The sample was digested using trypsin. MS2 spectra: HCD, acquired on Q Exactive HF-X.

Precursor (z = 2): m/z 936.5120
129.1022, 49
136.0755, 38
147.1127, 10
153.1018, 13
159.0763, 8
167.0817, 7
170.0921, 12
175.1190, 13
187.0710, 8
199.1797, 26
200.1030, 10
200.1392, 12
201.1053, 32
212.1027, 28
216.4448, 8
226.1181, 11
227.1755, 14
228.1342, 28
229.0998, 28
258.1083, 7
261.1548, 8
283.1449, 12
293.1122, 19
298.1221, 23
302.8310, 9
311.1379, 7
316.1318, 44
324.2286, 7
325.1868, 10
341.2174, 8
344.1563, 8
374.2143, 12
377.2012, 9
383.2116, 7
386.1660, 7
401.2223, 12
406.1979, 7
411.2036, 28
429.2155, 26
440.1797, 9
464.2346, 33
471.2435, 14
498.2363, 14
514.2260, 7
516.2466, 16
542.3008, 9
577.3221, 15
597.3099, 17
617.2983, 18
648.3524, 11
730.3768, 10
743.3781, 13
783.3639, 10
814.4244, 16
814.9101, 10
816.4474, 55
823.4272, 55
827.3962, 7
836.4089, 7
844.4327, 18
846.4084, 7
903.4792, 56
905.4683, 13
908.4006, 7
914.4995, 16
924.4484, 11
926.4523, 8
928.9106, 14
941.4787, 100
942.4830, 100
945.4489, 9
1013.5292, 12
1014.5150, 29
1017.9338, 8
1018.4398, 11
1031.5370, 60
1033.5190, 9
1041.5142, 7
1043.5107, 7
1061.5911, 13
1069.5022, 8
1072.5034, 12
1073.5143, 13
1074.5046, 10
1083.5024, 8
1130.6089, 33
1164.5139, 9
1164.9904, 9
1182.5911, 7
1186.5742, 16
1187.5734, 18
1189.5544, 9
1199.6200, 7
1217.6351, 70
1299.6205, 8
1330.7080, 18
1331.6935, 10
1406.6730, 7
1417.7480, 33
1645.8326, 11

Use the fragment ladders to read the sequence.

The precursor ion (m/z 936.5120, charge 2+) has a neutral mass of 1871.009 Da.

The y ions, taken from the C-terminus, build up from water plus a proton (19.018):
y1 147.1127: +128.0949 = K
y3 377.2012: +230.0885 = a gap (could be E + T, in either order)
y4 464.2346: +87.0334 = S
y5 577.3221: +113.0875 = L/I
y6 648.3524: +71.0303 = A
y8 816.4474: +168.0950 = a gap (could be A + P, in either order)
y9 903.4792: +87.0318 = S
y10 1031.5370: +128.0578 = Q
y11 1130.6089: +99.0719 = V
y12 1217.6351: +87.0262 = S
y14 1417.7480: +200.1129 = a gap (could be L/I + S, or T + V, in either order)
y16 1645.8326: +228.0846 = a gap (could be M + P, or N + N, in either order)
MH+ minus the last y ion: 226.18 = perhaps L/I + L/I

In the b series, reading runs from the N-terminus and begins at a proton (1.007):
b2 227.1755: +226.1682 = perhaps L/I + L/I
b3 324.2286: +97.0531 = P
b5 542.3008: +218.0722 = a gap (could be A + M(+15.99), or M + S, in either order)

b 324.2286 plus y 1417.7480 differs from the neutral mass plus two protons by 131.05 = M
b 542.3008 plus y 1417.7480 differs from the neutral mass plus two protons by 87.02 = S
b 542.3008 plus y 1217.6351 differs from the neutral mass plus two protons by 113.09 = L/I

So far the sequence reads [gap 226.1682]PMSLSVQS[gap 168.0950]ALS[gap 230.0885]K, with masses in place of the unread parts. Mass does not tell L from I, so L stands for either.

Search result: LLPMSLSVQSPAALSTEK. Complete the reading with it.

LL accounts for the 226.1682 gap (calc. 226.168).
PA accounts for the 168.0950 gap (calc. 168.090).
TE accounts for the 230.0885 gap (calc. 230.090).
Whole peptide: calculated 1871.007 Da, measured 1871.009.

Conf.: high, 99%
Fragment matches: 129.1022 y1-H2O; 147.1127 y1; 199.1797 a2; 227.1755 b2; 298.1221 int. PMS-H2O; 316.1318 int. PMS; 324.2286 b3; 377.2012 y3; 429.2155 int. LPMS; 464.2346 y4; 516.2466 int. PMSLS; 542.3008 b5; 577.3221 y5; 648.3524 y6; 814.4244 y16-H2O++; 814.9101 y16-NH3++; 816.4474 y8; 823.4272 y16++; 903.4792 y9; 1013.5292 y10-H2O; 1014.5150 y10-NH3; 1031.5370 y10; 1130.6089 y11; 1199.6200 y12-H2O; 1217.6351 y12; 1417.7480 y14; 1645.8326 y16